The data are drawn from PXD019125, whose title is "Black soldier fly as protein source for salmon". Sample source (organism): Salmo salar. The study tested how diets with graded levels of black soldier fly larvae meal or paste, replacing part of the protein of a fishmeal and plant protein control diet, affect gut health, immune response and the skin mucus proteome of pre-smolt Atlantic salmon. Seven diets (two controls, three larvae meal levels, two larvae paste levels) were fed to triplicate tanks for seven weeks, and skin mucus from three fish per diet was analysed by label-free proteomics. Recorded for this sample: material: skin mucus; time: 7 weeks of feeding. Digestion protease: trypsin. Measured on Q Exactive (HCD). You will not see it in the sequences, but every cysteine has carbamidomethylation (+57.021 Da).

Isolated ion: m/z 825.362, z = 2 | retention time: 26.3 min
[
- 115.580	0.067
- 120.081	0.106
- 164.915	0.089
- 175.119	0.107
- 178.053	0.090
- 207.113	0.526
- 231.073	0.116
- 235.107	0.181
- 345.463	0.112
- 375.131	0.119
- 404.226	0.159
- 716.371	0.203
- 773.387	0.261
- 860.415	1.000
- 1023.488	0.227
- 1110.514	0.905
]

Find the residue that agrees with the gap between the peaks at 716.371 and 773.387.
Delta = 57.016; match: glycine (G) (residue mass 57.021).

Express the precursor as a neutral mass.
Neutral mass: 1648.709 Da; formula: (m/z − 1.00728) × 2.

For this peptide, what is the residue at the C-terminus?
It is arginine (R).

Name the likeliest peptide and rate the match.
SFSSMSYSGPSQGATR
Confidence in the match: 0.99
Also possible: none close

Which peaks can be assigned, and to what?
immonium F at 120.081, y1 at 175.119, a2 at 207.113, b2 at 235.107, y4 at 404.226, y7 at 716.371, y8 at 773.387, y9 at 860.415, y10 at 1023.488, y11 at 1110.514

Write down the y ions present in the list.
y1, y4, y7, y8, y9, y10 and y11.